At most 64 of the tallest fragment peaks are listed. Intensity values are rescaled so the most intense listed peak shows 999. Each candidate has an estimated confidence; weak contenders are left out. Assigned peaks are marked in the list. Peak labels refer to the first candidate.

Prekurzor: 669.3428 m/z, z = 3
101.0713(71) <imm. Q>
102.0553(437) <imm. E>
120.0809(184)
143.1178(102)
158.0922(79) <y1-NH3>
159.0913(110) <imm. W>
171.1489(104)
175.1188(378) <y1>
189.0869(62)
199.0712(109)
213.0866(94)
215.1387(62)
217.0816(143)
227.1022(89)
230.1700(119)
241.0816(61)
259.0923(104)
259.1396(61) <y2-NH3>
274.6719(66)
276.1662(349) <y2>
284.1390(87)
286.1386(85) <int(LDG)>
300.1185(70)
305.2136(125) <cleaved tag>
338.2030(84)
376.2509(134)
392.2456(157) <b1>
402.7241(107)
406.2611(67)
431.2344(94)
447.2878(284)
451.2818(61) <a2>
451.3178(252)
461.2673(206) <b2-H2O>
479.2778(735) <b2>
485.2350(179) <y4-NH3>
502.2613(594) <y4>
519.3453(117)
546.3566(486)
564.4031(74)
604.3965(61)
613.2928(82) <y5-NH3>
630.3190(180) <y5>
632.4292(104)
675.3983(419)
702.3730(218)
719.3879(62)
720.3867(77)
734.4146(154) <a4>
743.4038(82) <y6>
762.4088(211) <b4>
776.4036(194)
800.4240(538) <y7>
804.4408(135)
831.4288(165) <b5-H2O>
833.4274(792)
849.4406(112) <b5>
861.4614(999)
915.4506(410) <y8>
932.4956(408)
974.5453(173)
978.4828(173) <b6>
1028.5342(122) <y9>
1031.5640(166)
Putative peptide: [+304.2071]-SSPWSELDGLQPETR, probability 99%
Calculated mass: 2005.0077 Da | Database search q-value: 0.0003 | Precursor neutral mass: 2005.007 Da | Order not shown by the fragments: P3-W4, P12-E13

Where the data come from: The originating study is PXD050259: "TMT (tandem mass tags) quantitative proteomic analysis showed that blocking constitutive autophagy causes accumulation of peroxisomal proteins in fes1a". The origin of the sample is Arabidopsis thaliana. Recorded for this sample: material: seedlings; medium: MS solid medium. Digestion: trypsin. Precursors were fragmented using HCD; instrument: Q Exactive HF.